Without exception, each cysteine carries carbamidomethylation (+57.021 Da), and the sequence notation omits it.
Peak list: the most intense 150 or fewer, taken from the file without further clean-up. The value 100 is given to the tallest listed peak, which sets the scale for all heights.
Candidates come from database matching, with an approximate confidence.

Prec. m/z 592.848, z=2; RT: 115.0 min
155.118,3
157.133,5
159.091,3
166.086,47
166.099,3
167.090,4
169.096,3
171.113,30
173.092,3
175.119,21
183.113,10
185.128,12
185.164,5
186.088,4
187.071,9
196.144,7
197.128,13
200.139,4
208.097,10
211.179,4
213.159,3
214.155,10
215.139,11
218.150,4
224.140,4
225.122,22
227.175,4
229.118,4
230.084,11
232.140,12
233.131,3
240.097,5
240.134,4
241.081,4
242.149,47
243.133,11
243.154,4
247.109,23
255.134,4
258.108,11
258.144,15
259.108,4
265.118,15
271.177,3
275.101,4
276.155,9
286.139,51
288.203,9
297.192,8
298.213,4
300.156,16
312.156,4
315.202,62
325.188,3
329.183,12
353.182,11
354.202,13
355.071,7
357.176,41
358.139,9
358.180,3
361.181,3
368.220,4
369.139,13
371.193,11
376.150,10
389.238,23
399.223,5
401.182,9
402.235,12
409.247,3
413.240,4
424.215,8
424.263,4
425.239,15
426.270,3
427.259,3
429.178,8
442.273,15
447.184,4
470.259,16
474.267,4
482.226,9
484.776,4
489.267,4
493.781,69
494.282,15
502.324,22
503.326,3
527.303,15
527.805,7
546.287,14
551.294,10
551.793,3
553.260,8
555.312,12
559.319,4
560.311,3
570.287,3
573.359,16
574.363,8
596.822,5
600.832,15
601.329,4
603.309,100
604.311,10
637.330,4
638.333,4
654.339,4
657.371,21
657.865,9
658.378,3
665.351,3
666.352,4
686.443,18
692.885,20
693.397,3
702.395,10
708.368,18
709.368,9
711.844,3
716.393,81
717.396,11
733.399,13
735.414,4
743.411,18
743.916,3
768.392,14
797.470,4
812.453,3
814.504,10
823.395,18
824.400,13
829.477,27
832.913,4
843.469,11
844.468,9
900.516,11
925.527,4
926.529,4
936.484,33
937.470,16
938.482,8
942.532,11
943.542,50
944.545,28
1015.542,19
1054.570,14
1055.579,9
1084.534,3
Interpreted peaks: a2+ = 214.155, b2-H2O+ = 224.140, b2-NH3+ = 225.122, b2+ = 242.149, b2+ 13C = 243.154, y2-H2O+ = 258.144, y2+ = 276.155, b3-H2O+ = 353.182, b3+ = 371.193, y3+ = 389.238, b4-NH3+ = 482.226, y4+ = 502.324, y4+ 13C = 503.326, y9-H2O++ = 527.303, y9-H2O++ 13C = 527.805, y5+ = 573.359, y5+ 13C = 574.363, y6+ = 686.443, y7-NH3+ = 797.470, y7+ = 814.504, y8-H2O+ = 925.527, y8-H2O+ 13C = 926.529, y8+ = 943.542, y8+ 13C = 944.545, y9-NH3+ = 1054.570, y9-NH3+ 13C = 1055.579
Likeliest peptide: LQEQLALLEK
Confidence in the match: confident
Lower-ranked matches: -
Modified residues: none; Molecular formula: C53H93N13O17; Theoretical neutral mass: 1183.6812 Da; Matched intensity: 21%; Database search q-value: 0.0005; From protein: MvaT DNA-binding domain-containing protein (PA2667, Q9I0H1); Residues: 14-23; Organism: Pseudomonas aeruginosa; Observed mass: 1183.681 Da; Stretches of unproven order: L1-Q2, E9-K10

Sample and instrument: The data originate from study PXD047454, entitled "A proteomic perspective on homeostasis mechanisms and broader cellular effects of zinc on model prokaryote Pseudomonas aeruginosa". The sample was prepared from Pseudomonas aeruginosa PAO1. Sample details: material: cells; medium: M9 minimal medium; time: 16 h (mid-log phase). Proteins were cut into peptides with trypsin. Instrument | Q Exactive.